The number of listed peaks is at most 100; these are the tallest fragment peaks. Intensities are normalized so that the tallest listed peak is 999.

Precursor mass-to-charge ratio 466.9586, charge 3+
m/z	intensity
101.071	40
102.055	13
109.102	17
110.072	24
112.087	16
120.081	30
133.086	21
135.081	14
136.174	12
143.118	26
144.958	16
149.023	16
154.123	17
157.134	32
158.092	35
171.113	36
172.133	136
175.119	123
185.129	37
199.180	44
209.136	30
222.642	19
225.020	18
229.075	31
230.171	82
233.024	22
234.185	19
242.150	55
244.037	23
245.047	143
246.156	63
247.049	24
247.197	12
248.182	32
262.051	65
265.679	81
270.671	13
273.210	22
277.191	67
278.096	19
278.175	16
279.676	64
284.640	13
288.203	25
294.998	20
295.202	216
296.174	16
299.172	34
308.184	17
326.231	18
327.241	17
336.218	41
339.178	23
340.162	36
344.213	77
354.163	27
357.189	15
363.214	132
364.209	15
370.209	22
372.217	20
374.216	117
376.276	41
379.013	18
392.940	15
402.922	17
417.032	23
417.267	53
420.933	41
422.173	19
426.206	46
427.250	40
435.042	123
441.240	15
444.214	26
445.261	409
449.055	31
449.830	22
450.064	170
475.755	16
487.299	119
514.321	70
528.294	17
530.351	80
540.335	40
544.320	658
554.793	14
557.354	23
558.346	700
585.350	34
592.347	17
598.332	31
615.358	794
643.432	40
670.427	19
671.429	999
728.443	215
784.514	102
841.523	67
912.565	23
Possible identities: {"[+229.1629]-NTLLIAGLQAR": "99%"}
Chemical formula: C59[13C]4H112N17[15N]O17 | Precursor error: -1.3 ppm | Share of listed intensity explained: 67% | Bond coverage: 10 of 10 | Taxon: Mus musculus | Measured neutral mass: 1397.854 Da | Residues the ladder does not order: none
Marked peaks: 671.429 b4, 615.358 y6, 558.346 b3, 544.320 y5, 445.261 b2, 728.443 y7, 175.119 y1, 487.299 y4, 374.216 y3, 784.514 b5, 230.171 whole tag, 530.351 a3, 344.213 b1, 841.523 y8, 246.156 y2, 242.150 internal LQ, 417.267 a2, 427.250 b2-H2O, 101.071 Imm-Q, 540.335 b3-H2O, 643.432 a4, 185.129 internal IA, 171.113 internal GL, 158.092 y1-NH3, 299.172 internal GLQ, 157.134 internal IA-CO, 598.332 y6-NH3, 143.118 internal GL-CO, 912.565 b7, 370.209 internal AGLQ, 308.184 y6^2+, 112.087 Imm-R-NH3, 357.189 y3-NH3

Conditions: Sample: Mus musculus. Recorded for this sample: material: brain; tmt mix: wobbler and wild type; fraction: 5. Peptides were produced with trypsin as the protease. Instrument: Q Exactive.